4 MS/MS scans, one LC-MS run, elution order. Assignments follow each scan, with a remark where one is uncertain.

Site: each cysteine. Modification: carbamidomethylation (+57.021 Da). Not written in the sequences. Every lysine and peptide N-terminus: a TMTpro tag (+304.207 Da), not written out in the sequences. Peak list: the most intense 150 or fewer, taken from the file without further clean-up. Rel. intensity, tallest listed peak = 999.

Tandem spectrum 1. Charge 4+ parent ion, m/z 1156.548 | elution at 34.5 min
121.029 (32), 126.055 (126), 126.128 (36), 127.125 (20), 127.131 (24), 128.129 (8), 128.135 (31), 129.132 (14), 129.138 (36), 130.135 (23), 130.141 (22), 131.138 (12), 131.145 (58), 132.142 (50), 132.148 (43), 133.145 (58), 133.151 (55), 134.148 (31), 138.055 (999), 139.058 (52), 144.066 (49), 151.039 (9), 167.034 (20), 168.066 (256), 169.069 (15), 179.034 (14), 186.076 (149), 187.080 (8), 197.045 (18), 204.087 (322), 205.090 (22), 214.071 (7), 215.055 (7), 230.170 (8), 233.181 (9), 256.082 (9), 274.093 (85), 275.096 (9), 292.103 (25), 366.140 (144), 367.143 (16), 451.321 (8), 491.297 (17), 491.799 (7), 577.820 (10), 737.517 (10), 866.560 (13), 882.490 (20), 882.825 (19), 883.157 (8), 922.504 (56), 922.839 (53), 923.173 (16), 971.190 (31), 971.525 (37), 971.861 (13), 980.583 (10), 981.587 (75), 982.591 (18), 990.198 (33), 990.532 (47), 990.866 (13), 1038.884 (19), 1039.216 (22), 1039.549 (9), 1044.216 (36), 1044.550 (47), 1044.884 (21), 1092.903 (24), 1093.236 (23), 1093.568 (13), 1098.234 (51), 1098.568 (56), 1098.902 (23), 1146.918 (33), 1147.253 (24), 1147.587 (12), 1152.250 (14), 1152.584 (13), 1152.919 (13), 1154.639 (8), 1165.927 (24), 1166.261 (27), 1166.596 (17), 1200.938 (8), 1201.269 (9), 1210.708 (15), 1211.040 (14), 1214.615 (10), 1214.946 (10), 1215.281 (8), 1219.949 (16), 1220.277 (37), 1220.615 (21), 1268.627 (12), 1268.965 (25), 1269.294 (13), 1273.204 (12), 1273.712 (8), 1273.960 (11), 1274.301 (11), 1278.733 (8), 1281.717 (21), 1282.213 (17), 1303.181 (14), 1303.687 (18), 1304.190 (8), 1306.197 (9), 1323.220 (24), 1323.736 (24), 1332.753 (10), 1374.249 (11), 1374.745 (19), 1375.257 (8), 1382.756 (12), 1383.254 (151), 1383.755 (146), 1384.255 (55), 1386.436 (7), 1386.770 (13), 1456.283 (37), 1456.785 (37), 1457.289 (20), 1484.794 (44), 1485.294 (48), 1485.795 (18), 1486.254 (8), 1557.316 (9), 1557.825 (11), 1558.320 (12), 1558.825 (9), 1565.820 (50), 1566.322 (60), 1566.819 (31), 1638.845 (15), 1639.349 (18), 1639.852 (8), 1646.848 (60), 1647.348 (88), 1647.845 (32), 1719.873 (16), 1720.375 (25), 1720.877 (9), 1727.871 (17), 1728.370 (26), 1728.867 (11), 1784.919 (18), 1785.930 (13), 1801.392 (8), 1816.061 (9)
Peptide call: none found

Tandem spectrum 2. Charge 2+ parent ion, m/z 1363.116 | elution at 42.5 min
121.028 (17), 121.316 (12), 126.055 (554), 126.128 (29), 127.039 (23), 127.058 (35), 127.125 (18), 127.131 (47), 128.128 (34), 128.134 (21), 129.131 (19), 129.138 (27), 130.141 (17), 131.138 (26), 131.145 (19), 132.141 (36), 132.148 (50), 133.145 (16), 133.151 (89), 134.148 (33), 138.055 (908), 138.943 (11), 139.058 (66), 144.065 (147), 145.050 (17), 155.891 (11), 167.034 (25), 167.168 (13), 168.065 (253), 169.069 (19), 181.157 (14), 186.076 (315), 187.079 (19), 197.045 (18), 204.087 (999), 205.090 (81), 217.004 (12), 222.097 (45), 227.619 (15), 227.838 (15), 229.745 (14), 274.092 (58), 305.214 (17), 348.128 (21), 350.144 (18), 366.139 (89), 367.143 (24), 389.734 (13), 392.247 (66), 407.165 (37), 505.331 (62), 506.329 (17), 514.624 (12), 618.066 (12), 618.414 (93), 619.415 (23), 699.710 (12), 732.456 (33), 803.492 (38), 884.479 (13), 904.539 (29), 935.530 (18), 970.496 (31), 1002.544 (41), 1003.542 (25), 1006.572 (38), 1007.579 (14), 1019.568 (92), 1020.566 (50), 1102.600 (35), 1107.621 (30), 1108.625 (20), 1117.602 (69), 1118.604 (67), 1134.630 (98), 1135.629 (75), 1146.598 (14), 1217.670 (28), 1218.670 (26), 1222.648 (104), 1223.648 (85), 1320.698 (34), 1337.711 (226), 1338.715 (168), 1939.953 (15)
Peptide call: SIINATDP carrying about 1591 Da of N-glycan of unsettled composition
Chance of being right: 90%
Peak identities: reporter 126.128, reporter 127.125, reporter 127.131, reporter 128.128, reporter 128.134, reporter 129.131, reporter 129.138, reporter 130.141, reporter 131.138, reporter 131.145, reporter 132.141, reporter 132.148, reporter 133.145, reporter 133.151, reporter 134.148, HexNAc fragment oxonium 138.055, HexNAc fragment oxonium isotope 139.058, HexNAc fragment oxonium 144.065, HexNAc-2H2O oxonium 168.065, HexNAc-2H2O oxonium isotope 169.069, HexNAc-H2O oxonium 186.076, HexNAc-H2O oxonium isotope 187.079, HexNAc oxonium 204.087, HexNAc oxonium isotope 205.090, intact tag 305.214, HexHexNAc oxonium 366.139, HexHexNAc oxonium isotope 367.143, b_1 392.247, b_2 505.331, b_2 isotope 506.329, b_3 618.414, b_3 isotope 619.415, b_4 732.456, b_5 803.492, b_6 904.539, b_7-NH3 1002.544, b_7-NH3 isotope 1003.542, b_7 1019.568, b_7 isotope 1020.566, Y0 1134.630, Y0 isotope 1135.629, Y1 1337.711, Y1 isotope 1338.715

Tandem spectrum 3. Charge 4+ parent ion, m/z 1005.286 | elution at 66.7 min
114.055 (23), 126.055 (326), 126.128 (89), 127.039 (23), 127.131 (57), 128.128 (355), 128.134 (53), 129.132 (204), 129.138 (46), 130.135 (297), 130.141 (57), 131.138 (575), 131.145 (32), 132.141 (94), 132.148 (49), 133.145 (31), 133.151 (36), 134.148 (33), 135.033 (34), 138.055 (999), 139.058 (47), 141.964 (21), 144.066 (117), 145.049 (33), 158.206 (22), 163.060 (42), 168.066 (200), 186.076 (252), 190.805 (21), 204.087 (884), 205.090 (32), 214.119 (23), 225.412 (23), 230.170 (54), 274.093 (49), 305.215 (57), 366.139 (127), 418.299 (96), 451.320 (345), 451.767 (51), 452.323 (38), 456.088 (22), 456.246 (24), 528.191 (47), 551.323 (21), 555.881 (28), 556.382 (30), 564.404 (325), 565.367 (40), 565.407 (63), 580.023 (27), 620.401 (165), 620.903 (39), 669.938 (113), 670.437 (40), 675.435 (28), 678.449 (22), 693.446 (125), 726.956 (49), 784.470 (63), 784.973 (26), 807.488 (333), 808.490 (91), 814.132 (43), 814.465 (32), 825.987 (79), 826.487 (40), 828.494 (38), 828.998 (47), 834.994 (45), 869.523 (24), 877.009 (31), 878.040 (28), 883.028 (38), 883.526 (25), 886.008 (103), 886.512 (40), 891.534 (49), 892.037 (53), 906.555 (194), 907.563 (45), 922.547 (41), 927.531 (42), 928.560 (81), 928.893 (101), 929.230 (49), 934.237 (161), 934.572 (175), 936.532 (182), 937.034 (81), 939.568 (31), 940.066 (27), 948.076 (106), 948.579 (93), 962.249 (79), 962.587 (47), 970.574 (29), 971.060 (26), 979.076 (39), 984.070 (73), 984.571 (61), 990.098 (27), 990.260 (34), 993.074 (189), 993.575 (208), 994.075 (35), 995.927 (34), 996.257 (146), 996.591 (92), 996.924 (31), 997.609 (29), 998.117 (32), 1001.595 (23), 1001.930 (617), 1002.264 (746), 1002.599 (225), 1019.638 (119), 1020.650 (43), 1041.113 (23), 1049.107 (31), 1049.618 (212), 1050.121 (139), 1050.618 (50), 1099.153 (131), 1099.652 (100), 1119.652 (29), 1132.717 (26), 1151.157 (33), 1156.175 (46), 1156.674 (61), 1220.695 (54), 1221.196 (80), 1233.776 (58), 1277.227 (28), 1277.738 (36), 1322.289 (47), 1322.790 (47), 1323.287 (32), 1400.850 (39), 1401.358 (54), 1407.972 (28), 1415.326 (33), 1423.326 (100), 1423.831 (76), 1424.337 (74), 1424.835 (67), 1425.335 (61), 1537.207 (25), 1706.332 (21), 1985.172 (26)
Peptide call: IFLKEVNDTLLVNELK with an N-glycan of about 1216 Da, composition not settled, taking the precursor as the M+1 isotope peak
Chance of being right: 90%
Peak identities: reporter 126.128, reporter 127.131, reporter 128.128, reporter 128.134, reporter 129.132, reporter 129.138, reporter 130.135, reporter 130.141, reporter 131.138, reporter 131.145, reporter 132.141, reporter 132.148, reporter 133.145, reporter 133.151, reporter 134.148, HexNAc fragment oxonium 138.055, HexNAc fragment oxonium isotope 139.058, HexNAc fragment oxonium 144.066, HexNAc-2H2O oxonium 168.066, HexNAc-H2O oxonium 186.076, HexNAc oxonium 204.087, HexNAc oxonium isotope 205.090, int VN 214.119, intact tag 305.215, HexHexNAc oxonium 366.139, b_1 418.299, y_1 451.320, y_1 isotope 452.323, int LVNE 456.246, Hex2HexNAc oxonium 528.191, b_4^2 555.881, b_4^2 isotope 556.382, y_2 564.404, b_2 565.367, y_2 isotope 565.407, b_5^2 620.401, b_5^2 isotope 620.903, b_6^2 669.938, b_6^2 isotope 670.437, y_3-H2O 675.435, b_3 678.449, y_3 693.446, b_7^2 726.956, b_8^2 784.470, b_8^2 isotope 784.973, y_4 807.488, y_4 isotope 808.490, b_9-H2O^2 825.987, b_9-H2O^2 isotope 826.487, b_9^2 834.994, b_10-NH3^2 883.028, b_10-NH3^2 isotope 883.526, b_10^2 891.534, b_10^2 isotope 892.037, y_5 906.555, y_5 isotope 907.563, Y0^3 934.237, Y0^3 isotope 934.572, b_11-NH3^2 939.568, b_11-NH3^2 isotope 940.066, b_11^2 948.076, b_11^2 isotope 948.579, b_12^2 997.609, b_12^2 isotope 998.117, Y1^3 1001.930, Y1^3 isotope 1002.264, Y1^3 2nd isotope 1002.599, y_6 1019.638, y_6 isotope 1020.650, y_7 1132.717, y_8 1233.776, Y0^2 1400.850, Y0^2 isotope 1401.358

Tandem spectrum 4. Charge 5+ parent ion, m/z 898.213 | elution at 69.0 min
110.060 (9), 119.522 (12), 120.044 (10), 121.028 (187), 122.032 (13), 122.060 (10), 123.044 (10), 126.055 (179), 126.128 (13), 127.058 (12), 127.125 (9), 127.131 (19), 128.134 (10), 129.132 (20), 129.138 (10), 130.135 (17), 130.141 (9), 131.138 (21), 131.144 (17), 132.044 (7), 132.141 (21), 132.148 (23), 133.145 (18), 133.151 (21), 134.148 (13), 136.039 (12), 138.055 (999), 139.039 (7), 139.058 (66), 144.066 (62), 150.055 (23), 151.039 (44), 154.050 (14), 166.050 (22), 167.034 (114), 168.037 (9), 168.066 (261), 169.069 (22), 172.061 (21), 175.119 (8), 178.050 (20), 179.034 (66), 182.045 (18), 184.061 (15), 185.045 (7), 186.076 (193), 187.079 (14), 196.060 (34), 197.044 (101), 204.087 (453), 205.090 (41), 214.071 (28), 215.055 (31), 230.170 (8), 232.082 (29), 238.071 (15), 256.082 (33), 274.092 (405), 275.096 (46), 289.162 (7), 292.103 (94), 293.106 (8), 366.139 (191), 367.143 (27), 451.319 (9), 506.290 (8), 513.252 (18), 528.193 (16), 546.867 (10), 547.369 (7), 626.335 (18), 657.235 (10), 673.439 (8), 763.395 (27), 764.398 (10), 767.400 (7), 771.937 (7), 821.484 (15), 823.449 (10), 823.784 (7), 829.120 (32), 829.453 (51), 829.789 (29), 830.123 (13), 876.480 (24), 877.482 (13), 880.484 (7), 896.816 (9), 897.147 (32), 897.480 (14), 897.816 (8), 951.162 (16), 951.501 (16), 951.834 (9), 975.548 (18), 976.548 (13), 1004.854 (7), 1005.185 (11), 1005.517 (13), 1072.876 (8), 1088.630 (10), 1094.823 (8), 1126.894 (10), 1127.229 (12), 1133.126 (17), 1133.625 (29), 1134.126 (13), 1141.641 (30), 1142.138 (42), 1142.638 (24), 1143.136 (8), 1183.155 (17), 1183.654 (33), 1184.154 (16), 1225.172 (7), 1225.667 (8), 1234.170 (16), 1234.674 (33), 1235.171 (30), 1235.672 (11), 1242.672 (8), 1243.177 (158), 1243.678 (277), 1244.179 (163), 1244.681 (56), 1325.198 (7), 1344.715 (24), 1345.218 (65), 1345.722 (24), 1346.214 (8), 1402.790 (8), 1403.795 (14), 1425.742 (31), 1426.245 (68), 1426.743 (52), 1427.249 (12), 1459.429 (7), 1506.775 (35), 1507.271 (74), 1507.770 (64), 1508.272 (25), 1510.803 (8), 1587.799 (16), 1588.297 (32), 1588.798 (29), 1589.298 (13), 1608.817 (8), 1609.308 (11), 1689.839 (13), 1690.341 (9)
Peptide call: NSFN(HexNAc4Hex5NeuAc2)ISNLLVLHLSHNR
Chance of being right: 90%
Molecular formula: C179[13C]7H301N35[15N]2O89
Share of listed intensity explained: 73%
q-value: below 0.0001
Order not shown by the fragments: N1-L8, S14-R17
Peak identities: reporter 126.128, reporter 127.125, reporter 127.131, reporter 128.134, reporter 129.132, reporter 129.138, reporter 130.135, reporter 130.141, reporter 131.138, reporter 131.144, reporter 132.141, reporter 132.148, reporter 133.145, reporter 133.151, reporter 134.148, HexNAc fragment oxonium 138.055, HexNAc fragment oxonium isotope 139.058, HexNAc fragment oxonium 144.066, HexNAc-2H2O oxonium 168.066, HexNAc-2H2O oxonium isotope 169.069, HexNAc-H2O oxonium 186.076, HexNAc-H2O oxonium isotope 187.079, HexNAc oxonium 204.087, HexNAc oxonium isotope 205.090, NeuAc-H2O oxonium 274.092, NeuAc-H2O oxonium isotope 275.096, NeuAc oxonium 292.103, NeuAc oxonium isotope 293.106, HexHexNAc oxonium 366.139, HexHexNAc oxonium isotope 367.143, y_4 513.252, Hex2HexNAc oxonium 528.193, y_5 626.335, y_6 763.395, y_6 isotope 764.398, Y1^3 829.120, Y1^3 isotope 829.453, Y1^3 2nd isotope 829.789, Y1^3 3rd isotope 830.123, y_7 876.480, y_7 isotope 877.482, y_8 975.548, y_8 isotope 976.548, y_9 1088.630, Y0^2 1141.641, Y0^2 isotope 1142.138, Y0^2 2nd isotope 1142.638, Y0^2 3rd isotope 1143.136, Y1^2 1243.177, Y1^2 isotope 1243.678, Y1^2 2nd isotope 1244.179, Y1^2 3rd isotope 1244.681, Y2^2 1344.715, Y2^2 isotope 1345.218, Y2^2 2nd isotope 1345.722, Y2^2 3rd isotope 1346.214, Y3^2 1425.742, Y3^2 isotope 1426.245, Y3^2 2nd isotope 1426.743, Y3^2 3rd isotope 1427.249, Y4^2 1506.775, Y4^2 isotope 1507.271, Y4^2 2nd isotope 1507.770, Y4^2 3rd isotope 1508.272, Y5^2 1587.799, Y5^2 isotope 1588.297, Y5^2 2nd isotope 1588.798, Y5^2 3rd isotope 1589.298

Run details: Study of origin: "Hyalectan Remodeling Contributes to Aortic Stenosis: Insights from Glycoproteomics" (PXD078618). Taxonomy: Homo sapiens. Guanidine HCl extracts of valve leaflets; reduction, alkylation, trypsin/LysC digestion, C18 cleanup, TMTpro 16plex labelling, HILIC-Z glycopeptide enrichment into 16 fractions; nanoLC C18 on Orbitrap Ascend with HCD-alt-EThcD. Digestion enzyme: trypsin. Recorded with HCD fragmentation (instrument: Orbitrap Ascend).